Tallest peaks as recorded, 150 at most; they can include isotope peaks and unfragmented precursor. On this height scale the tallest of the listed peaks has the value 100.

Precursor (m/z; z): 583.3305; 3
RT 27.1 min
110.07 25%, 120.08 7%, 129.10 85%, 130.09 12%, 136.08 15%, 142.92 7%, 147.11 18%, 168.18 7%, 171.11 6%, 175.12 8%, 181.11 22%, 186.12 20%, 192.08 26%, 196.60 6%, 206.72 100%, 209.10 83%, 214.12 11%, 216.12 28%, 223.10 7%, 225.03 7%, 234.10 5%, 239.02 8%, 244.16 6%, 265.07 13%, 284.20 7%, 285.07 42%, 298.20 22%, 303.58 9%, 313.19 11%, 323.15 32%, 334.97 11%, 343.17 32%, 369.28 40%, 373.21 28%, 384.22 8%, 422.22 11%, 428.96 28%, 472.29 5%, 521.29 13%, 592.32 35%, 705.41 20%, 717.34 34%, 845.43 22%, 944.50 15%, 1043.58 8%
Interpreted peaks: immonium H at 110.07; y1-18 at 129.10; y1-17 at 130.09; y1 at 147.11; a2 at 181.11; b2 at 209.10; internal-VAL at 284.20; b3 at 323.15; y3 at 373.21; internal-NVVA at 384.22; b4 at 422.22; b5 at 521.29; b6 at 592.32; b7 at 705.41; y6 at 717.34; y7 at 845.43; y8 at 944.50; y9 at 1043.58
Leading candidate: AHNVVALVVKTENPEK
Certainty: near certain, 99%
Formula: C77H130N22O24 | Theoretical neutral mass: 1746.9628 Da | Backbone bonds with an ion: 11 of 15 | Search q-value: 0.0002 | Order taken from the database: A1-H2, T11-N13, P14-E15

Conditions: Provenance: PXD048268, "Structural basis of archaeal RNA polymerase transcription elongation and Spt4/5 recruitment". The sample is from Pyrococcus furiosus. The sample: strain: HisOnly; material: His-tag affinity eluate from cell lysate; genotype: plasmid expressing 6xHis-tag only; treatment: pulldown bait: His-tag only (control); time: 12 hours growth; medium: half-strength SME with yeast extract, peptone, pyruvate; setting: 95 °C, anaerobic. For digestion, trypsin was used. Measured on Q Exactive HF.